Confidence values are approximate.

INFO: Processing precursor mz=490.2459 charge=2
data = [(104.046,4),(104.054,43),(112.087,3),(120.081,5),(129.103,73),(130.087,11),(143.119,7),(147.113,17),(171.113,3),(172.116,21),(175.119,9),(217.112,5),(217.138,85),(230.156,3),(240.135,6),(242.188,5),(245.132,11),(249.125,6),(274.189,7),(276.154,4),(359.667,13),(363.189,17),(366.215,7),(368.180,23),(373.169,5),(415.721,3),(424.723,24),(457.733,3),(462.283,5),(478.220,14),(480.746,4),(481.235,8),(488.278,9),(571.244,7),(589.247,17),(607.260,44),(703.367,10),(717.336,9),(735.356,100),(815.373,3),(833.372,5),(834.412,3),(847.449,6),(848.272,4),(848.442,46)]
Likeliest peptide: MLKEDSEK (0.99)
PTMs: none
Measured neutral mass: 978.477 Da
Order not shown by the fragments: none
Annotated peaks: Imm-M (104.054), y1-H2O (129.103), y1-NH3 (130.087), y1 (147.113), a2 (217.138), internal-LK (242.188), b2 (245.132), y2 (276.154), y6-NH3++ (359.667), y3 (363.189), y6++ (368.180), y7-H2O++ (415.721), y7++ (424.723), y4 (478.220), p-H2O++ (481.235), y5-H2O (589.247), y5 (607.260), y6-H2O (717.336), y6 (735.356), b7-H2O (815.373), b7 (833.372), y7 (848.442)

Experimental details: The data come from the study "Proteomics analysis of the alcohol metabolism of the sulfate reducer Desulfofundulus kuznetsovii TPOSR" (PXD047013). The specimen is from Desulfofundulus sp. TPOSR. Sample conditions: strain: TPOSR (DSM 110707); genome: GCF_011393055.1; material: cells; treatment: methanol (20 mM) as electron donor; time: mid-exponential phase. Cleavage enzyme: trypsin. Peptides were fragmented with HCD and the spectra were recorded on Orbitrap Exploris 480.